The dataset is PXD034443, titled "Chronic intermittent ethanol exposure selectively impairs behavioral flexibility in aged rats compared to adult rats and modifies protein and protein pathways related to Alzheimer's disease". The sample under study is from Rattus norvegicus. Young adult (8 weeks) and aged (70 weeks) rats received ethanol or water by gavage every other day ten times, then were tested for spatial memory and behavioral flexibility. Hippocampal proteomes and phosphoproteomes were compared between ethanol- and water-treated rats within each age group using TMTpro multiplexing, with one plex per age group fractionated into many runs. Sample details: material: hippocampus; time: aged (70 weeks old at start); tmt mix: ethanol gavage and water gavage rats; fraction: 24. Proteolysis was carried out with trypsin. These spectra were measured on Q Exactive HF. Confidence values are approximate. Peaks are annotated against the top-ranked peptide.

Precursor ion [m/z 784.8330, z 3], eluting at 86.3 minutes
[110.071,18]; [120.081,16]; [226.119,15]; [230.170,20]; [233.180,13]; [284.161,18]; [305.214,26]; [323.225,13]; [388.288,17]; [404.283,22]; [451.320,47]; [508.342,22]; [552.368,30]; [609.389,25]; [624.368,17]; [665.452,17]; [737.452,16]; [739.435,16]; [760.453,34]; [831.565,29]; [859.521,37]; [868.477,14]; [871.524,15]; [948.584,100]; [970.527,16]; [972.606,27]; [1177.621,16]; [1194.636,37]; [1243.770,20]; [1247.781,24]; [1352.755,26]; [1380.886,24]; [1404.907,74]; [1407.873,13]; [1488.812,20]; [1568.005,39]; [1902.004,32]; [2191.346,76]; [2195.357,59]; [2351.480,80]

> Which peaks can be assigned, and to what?
451.320: y1 +K[TMTpro]
552.368: y2 +T
665.452: y3 +I
948.584: y5 +PW
1380.886: y6 +K[TMTpro]
404.283: b1 +[TMTpro]-V
760.453: b4 +NLE
859.521: b5 +V
972.606: b6 +I
1404.907: b7 +K[TMTpro]
305.214: intact tag

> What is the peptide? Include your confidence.
[TMTpro]-VNLEVIK[TMTpro]PWITK[TMTpro]
Probability: 99%

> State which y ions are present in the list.
y1, y2, y3, y5 and y6.